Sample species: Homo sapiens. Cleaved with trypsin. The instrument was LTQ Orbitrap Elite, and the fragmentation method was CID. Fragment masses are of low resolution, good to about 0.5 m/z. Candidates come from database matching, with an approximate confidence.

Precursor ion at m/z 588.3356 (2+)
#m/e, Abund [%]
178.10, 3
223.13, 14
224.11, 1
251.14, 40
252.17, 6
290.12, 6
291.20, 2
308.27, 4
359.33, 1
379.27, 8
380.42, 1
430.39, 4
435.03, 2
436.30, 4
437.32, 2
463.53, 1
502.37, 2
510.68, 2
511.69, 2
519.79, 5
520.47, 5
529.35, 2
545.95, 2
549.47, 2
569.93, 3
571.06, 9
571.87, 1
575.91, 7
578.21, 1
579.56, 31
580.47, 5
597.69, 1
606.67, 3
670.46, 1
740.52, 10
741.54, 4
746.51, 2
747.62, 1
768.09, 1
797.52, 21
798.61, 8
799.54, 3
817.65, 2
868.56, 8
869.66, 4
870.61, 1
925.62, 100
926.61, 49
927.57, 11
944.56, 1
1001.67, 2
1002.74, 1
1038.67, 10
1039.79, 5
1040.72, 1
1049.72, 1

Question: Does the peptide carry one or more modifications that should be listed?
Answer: No modification to report.

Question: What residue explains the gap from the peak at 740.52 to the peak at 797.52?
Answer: Spacing 57.00 -> glycine (G), residue mass 57.02.

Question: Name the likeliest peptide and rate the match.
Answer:
1. HLGAGPNVAAIR 0.99

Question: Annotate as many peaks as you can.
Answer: a2 at 223.13; b2 at 251.14; b3-H2O at 290.12; b3 at 308.27; y3 at 359.33; b4 at 379.27; b4 isotope at 380.42; y4 at 430.39; b5 at 436.30; y11++ at 519.79; precursor-H2O++ at 579.56; y7 at 740.52; y7 isotope at 741.54; b8 at 746.51; y8 at 797.52; y8 isotope at 798.61; y9 at 868.56; y9 isotope at 869.66; y10 at 925.62; y10 isotope at 926.61; b11 at 1001.67; b11 isotope at 1002.74; y11 at 1038.67; y11 isotope at 1039.79

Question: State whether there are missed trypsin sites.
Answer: None.

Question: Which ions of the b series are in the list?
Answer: b2, b3, b4, b5, b8 and b11.

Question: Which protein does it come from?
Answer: Methylcytosine dioxygenase TET2 (TET2, Q6N021), residues 1150 to 1161.